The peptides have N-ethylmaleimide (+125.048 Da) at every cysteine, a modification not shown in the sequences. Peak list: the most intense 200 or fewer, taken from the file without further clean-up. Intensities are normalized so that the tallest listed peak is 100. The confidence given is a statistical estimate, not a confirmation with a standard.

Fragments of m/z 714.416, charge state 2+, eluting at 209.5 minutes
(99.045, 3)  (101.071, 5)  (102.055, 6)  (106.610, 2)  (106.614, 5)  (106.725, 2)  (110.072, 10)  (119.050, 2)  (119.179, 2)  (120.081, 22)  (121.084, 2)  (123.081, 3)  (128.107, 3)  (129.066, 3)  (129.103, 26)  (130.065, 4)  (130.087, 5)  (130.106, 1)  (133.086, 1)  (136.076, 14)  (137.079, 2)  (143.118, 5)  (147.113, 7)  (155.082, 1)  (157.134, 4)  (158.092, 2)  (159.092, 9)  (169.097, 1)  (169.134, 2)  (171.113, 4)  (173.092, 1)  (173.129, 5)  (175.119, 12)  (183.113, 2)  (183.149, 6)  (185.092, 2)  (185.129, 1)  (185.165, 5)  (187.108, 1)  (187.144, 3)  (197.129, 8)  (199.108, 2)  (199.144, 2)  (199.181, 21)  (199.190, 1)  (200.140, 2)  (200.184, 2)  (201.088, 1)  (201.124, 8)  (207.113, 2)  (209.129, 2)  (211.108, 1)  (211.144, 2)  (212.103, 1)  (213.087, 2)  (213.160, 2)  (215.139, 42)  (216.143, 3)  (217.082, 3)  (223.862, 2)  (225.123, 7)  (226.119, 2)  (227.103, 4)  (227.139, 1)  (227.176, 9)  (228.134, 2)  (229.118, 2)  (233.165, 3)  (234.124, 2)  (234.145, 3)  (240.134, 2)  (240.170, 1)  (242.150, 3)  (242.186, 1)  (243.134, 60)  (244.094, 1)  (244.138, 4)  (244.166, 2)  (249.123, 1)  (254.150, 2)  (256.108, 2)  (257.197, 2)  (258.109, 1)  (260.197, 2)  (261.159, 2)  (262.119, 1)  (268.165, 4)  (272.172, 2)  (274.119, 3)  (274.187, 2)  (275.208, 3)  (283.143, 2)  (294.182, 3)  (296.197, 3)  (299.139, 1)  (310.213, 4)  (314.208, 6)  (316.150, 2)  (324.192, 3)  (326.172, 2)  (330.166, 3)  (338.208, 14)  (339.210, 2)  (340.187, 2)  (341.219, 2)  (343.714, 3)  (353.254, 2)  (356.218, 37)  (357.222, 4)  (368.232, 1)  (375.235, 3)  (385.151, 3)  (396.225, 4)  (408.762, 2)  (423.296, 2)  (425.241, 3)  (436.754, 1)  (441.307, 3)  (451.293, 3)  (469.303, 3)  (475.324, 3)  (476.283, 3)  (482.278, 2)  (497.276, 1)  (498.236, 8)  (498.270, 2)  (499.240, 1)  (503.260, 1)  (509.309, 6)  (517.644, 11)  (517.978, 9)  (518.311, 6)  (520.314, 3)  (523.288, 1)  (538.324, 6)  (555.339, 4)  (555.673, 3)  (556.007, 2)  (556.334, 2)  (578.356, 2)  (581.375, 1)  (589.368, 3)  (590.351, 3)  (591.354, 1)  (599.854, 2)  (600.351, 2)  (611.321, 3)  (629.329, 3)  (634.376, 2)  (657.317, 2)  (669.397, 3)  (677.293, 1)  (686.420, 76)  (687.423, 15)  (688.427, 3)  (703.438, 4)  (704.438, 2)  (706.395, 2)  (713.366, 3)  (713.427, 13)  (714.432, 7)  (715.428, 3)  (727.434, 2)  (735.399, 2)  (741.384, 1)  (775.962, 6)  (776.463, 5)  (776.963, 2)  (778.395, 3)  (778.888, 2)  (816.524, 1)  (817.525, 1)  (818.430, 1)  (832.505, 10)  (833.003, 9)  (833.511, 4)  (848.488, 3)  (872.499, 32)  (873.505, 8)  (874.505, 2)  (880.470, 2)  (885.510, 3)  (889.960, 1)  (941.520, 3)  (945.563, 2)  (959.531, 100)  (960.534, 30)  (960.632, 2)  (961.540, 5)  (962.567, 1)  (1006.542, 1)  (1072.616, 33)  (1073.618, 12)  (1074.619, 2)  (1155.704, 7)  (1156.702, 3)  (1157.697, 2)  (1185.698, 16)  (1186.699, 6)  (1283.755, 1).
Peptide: EILISWPLTTVR (almost certain)
Molecular formula: C67H110N16O18
Matched intensity: 58%
Backbone bonds with an ion: 10 of 11
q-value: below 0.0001
From protein: Rhea, isoform B (rhea, Q9VSL8)
Observed mass: 1426.817 Da
Order taken from the database: E1-I2
What each peak is: y1 = 175.119; y2 = 274.187; y3 = 375.235; y4 = 476.283; y5 = 589.368; y6 = 686.420; y6(2+) = 343.714; y7 = 872.499; y7(2+) = 436.754; y8 = 959.531; y9 = 1072.616; y10 = 1185.698; b2 = 243.134; b3 = 356.218; b4 = 469.303; b5 = 556.334; y1-NH3 = 158.092; y3-H2O = 357.222; y6-NH3 = 669.397; y8-H2O = 941.520; b2-H2O = 225.123; b3-H2O = 338.208; b4-H2O = 451.293; b5-H2O = 538.324; a1 = 102.055; a2 = 215.139; a4 = 441.307; int IS-CO = 173.129; int IS-H2O = 183.113; int PL-CO = 183.149; int IL-CO = 199.181; int IS = 201.124; int PL = 211.144; int IL = 227.176; int SW-H2O = 256.108; int SW = 274.119; int LIS-H2O = 296.197; int LIS = 314.208; int WPLT = 498.270; W immonium = 159.092; int IL-CO isotope = 200.184; a2 isotope = 216.143; b2 isotope = 244.138; b3-H2O isotope = 339.210; y6 isotope = 687.423; y6 2nd isotope = 688.427; y7 isotope = 873.505; y7 2nd isotope = 874.505; y8 isotope = 960.534; y8 2nd isotope = 961.540; y9 isotope = 1073.618; y9 2nd isotope = 1074.619; y10 isotope = 1186.699

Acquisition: Biological source: Drosophila melanogaster. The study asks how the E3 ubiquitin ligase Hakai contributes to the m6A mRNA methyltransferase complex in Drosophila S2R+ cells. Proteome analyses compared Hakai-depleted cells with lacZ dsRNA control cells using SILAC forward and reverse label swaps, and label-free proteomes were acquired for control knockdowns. Sample conditions: strain: S2R+; material: cells; genotype: control knockdown (lacZ dsRNA). Proteins were proteolysed with trypsin. The measurements used Q Exactive Plus as the mass spectrometer and HCD for fragmentation.